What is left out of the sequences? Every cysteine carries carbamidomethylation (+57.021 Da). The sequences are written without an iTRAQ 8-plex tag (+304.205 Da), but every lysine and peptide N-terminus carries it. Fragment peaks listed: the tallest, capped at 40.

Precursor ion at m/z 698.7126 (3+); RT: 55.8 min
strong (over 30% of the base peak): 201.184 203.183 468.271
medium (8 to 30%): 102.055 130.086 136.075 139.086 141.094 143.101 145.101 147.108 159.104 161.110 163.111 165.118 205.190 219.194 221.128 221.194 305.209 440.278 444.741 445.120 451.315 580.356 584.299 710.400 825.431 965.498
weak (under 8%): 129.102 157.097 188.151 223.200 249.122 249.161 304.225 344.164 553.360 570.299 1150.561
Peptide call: YLEDRGEVTFEK, probability 0.99
Mods: only the fixed ones
Elemental formula: C80[13C]14H148N22[15N]2O29
Calculated mass: 2093.1254 Da
Error: -4.5 ppm
Share of listed intensity explained: 28%
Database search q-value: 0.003
Source protein: Beta-adrenergic receptor kinase 1 (Grk2, P26817)
Peak annotations: imm(E) at 102.055; imm(Y) at 136.075; whole tag at 305.209; a1 at 440.278; y1 at 451.315; b1 at 468.271; a2 at 553.360; y2 at 580.356; b7(2+) at 584.299; b3 at 710.400; b4 at 825.431; b7-NH3 at 1150.561

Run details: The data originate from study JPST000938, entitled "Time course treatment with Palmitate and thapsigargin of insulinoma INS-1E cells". Material from Rattus rattus was analysed. Proteolysis was carried out with trypsin. Instrument and fragmentation method: LTQ Orbitrap Velos, HCD.